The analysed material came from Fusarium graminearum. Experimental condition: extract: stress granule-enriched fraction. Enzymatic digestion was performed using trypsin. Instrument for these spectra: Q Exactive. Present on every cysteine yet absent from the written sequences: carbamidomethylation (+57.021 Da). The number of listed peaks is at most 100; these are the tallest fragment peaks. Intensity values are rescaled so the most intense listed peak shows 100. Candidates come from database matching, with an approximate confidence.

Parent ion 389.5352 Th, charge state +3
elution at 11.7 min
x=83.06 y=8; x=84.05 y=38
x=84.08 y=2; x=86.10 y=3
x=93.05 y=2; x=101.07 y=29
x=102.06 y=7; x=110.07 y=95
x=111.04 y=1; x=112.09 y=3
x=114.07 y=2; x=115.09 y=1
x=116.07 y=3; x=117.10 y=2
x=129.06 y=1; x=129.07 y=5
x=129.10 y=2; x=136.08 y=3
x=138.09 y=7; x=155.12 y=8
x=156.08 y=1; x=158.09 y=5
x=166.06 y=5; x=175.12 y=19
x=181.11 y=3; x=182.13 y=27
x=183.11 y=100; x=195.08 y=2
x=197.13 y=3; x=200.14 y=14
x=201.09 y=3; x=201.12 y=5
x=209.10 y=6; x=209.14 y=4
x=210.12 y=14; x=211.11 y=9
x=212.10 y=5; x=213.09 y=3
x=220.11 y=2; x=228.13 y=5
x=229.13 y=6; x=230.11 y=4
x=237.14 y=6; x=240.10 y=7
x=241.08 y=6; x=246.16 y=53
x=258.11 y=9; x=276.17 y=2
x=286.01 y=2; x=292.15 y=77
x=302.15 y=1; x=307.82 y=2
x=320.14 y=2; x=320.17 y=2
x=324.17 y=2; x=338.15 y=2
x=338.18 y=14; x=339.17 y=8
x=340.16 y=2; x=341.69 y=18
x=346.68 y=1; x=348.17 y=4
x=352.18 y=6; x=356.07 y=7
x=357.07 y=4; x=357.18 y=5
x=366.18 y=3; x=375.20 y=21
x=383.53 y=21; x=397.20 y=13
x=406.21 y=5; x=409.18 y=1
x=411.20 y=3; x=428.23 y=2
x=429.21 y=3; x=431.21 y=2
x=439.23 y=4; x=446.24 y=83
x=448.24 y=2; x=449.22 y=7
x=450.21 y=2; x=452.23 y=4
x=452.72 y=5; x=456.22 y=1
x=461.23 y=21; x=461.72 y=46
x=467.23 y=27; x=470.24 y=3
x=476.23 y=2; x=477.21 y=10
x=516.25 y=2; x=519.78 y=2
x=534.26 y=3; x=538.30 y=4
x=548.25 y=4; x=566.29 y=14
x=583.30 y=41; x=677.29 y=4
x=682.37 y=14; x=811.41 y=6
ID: QVQEVHAEAR
Confidence: almost certain, 99%
Calculated mass: 1165.5840 Da
Mass error: -0.2 ppm
Bonds covered: 9 of 9
Assignments: E-H2O immonium at 84.05 | a1 at 101.07 | E immonium at 102.06 | H immonium at 110.07 | R-NH3 immonium at 112.09 | y1-NH3 at 158.09 | y1 at 175.12 | internal HA-CO at 181.11 | a2 at 200.14 | internal AE at 201.09 | internal HA at 209.10 | internal VH-CO at 209.14 | b2-H2O at 210.12 | b2-NH3 at 211.11 | b2 at 228.13 | y2-NH3 at 229.13 | internal QE-CO at 230.11 | internal VH at 237.14 | internal QE-H2O at 240.10 | y2 at 246.16 | internal QE at 258.11 | y5++ at 292.15 | internal HAE-H2O at 320.14 | internal HAE at 338.15 | b3-H2O at 338.18 | b3-NH3 at 339.17 | y6++ at 341.69 | internal EVH-H2O at 348.17 | b6-H2O++ at 352.18 | internal EVH at 366.18 | y3 at 375.20 | precursor-H2O+++ at 383.53 | y7-H2O++ at 397.20 | y7++ at 406.21 | internal HAEA at 409.18 | y4-H2O at 428.23 | y4-NH3 at 429.21 | y4 at 446.24 | b8-H2O++ at 452.23 | y8-NH3++ at 461.72 | b4-H2O at 467.23 | y8++ at 470.24 | y9++ at 519.78 | b5-H2O at 566.29 | y5 at 583.30 | y6 at 682.37 | y7 at 811.41